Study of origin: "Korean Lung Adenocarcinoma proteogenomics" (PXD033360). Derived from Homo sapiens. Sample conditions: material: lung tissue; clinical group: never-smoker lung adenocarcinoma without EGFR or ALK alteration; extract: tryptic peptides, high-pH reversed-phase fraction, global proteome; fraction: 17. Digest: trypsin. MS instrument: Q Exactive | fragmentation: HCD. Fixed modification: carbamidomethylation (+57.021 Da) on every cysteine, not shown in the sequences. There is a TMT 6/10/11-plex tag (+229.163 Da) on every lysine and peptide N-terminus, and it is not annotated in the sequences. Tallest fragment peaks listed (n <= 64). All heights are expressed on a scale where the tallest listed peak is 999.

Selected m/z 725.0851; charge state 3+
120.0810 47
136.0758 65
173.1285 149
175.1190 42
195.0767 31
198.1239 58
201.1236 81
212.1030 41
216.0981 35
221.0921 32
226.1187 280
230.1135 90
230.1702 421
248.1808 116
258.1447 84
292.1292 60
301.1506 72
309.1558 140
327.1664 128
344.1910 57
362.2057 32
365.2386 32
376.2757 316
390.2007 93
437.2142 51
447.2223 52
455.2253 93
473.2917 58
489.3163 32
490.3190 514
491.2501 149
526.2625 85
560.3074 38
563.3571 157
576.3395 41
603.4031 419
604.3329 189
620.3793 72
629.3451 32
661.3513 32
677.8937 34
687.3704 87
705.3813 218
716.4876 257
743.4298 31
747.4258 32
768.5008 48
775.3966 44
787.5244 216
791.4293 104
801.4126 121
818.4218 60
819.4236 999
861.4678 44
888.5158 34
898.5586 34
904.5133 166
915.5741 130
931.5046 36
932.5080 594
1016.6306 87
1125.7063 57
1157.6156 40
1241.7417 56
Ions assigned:
* 198.1239 = PQ-CO internal
* 212.1030 = QT-H2O internal
* 216.0981 = TN internal
* 226.1187 = PQ internal
* 230.1135 = QT internal
* 230.1702 = intact tag
* 301.1506 = TQA internal
* 309.1558 = PQT-H2O internal
* 327.1664 = PQT internal
* 362.2057 = a1
* 376.2757 = y1
* 390.2007 = b1
* 455.2253 = PQTQ internal
* 473.2917 = y2-NH3
* 490.3190 = y2
* 491.2501 = b2
* 526.2625 = PQTQA internal
* 576.3395 = a3
* 603.4031 = y3
* 604.3329 = b3
* 687.3704 = b4-H2O
* 705.3813 = b4
* 716.4876 = y4
* 787.5244 = y5
* 791.4293 = a5
* 801.4126 = b5-H2O
* 819.4236 = b5
* 898.5586 = y6-NH3
* 904.5133 = a6
* 932.5080 = b6
* 1016.6306 = y7
* 1157.6156 = b8
* 1241.7417 = y9
Assignment: CTLTNIPQTQALLNK
Reliability: 0.99
Calculated monoisotopic mass: 2172.2342 Da
Matched intensity: 77%
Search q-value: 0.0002
Protein: Protein transport protein Sec24B (SEC24B, O95487)
Protein positions: 562-576
Neutral mass: 2172.233 Da